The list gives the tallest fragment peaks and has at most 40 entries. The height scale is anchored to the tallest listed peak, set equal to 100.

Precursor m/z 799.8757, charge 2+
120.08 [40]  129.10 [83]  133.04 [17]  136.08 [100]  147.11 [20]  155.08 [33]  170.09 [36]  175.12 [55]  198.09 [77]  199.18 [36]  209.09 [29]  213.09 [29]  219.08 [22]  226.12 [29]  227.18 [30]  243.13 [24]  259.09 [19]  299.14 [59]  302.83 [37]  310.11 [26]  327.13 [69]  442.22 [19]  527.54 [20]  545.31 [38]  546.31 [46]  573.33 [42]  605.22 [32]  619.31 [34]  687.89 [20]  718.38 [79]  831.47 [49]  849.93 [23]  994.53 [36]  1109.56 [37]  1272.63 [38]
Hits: {"(+26)-NGEYDYIVNTTAGR": "85%"}
Modified residues: an acetaldehyde adduct on the N-terminus
Calculated mass: 1597.7372 Da
Precursor mass error: -0.3 ppm
Bonds covered: 8 of 13
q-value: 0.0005
Neutral mass: 1597.737 Da
Matched peaks:
136.08: imm. Y
170.09: a2
175.12: y1
198.09: b2
299.14: a3
310.11: b3-NH3
327.13: b3
605.22: b5
619.31: y6
718.38: y7
831.47: y8
994.53: y9
1109.56: y10
1272.63: y11

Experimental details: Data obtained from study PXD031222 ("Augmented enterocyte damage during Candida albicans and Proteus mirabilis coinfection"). Species in the dataset: Candida albicans and Proteus mirabilis HI4320. Sample details: strain: HI4320; medium: KBM cell culture medium; treatment: none (unconditioned medium); time: 5 h. Enzyme: trypsin. Spectrometer: Q Exactive HF.